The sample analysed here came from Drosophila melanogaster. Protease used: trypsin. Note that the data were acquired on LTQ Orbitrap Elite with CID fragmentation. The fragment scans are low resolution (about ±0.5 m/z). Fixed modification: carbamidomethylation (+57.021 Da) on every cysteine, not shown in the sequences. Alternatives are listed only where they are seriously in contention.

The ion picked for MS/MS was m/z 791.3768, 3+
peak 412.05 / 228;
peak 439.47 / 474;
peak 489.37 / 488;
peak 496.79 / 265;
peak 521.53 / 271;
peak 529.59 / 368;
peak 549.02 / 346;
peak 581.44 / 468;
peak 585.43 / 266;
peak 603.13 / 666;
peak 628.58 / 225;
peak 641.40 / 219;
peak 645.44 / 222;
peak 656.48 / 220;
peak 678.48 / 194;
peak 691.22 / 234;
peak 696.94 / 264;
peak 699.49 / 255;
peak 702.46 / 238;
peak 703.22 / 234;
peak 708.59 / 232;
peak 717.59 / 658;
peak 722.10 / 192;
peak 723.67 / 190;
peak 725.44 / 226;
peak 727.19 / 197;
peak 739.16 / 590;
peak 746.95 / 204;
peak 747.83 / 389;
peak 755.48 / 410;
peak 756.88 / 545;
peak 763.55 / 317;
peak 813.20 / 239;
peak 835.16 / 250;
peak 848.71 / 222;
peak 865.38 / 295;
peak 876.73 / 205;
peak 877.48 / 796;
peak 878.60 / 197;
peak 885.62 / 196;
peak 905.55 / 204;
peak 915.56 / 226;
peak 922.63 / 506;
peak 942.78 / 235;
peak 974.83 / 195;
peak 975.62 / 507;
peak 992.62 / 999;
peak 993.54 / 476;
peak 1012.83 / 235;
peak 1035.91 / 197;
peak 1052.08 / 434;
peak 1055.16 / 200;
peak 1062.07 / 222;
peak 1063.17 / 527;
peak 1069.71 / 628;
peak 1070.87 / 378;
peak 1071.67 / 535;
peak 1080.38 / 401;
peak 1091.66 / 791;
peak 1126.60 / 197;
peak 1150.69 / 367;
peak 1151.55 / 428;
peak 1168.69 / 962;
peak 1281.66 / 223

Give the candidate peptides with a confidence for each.
TLSDNLYDFVIVDCNNNSLR
Estimated confidence: almost certain

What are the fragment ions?
439.47 -> y7^2, 489.37 -> y4, 603.13 -> y10^2, 641.40 -> b11^2, 691.22 -> b12^2, 699.49 -> y6-18, 717.59 -> y6, 865.38 -> y14^2, 876.73 -> b15-18^2, 877.48 -> y7, 878.60 -> y7 isotope, 885.62 -> b15^2, 905.55 -> b8-17, 922.63 -> b8, 942.78 -> b16^2, 992.62 -> y8, 993.54 -> y8 isotope, 1069.71 -> b9, 1070.87 -> b9 isotope, 1091.66 -> y9, 1168.69 -> b10, 1281.66 -> b11

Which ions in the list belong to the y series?
y4, y6, y7, y8, y9, y10 and y14.

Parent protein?
YLP motif-containing protein 1 (ZAP3, M9NGY4), residues 1643 to 1662.